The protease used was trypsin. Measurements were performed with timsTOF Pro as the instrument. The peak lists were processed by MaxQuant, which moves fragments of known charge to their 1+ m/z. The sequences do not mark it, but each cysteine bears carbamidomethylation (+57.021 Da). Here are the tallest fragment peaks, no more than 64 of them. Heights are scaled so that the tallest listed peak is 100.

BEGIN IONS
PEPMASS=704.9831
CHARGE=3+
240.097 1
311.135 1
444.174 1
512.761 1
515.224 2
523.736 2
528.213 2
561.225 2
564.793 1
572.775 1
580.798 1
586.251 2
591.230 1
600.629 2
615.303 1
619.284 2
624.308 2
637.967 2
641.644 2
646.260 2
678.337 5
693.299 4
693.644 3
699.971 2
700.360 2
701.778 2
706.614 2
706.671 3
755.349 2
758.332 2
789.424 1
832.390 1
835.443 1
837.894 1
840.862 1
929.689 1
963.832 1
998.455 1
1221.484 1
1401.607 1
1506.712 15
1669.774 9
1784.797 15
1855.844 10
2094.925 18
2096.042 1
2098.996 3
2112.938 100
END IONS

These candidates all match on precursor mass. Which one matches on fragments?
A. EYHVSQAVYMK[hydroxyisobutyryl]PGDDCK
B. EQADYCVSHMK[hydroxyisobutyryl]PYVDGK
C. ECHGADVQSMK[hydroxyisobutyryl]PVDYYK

Best fit: B

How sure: very likely
Peak identities: 678.337 is y6 | 580.798 is y9++ | 624.308 is y10++ | 1506.712 is y12 | 1669.774 is y13 | 1784.797 is y14 | 1855.844 is y15 | 619.284 is y15+++ | 444.174 is b4 | 1221.484 is b10 | 615.303 is y10-H2O++ | 240.097 is b2-H2O | 311.135 is b3-H2O | 2112.938 is parent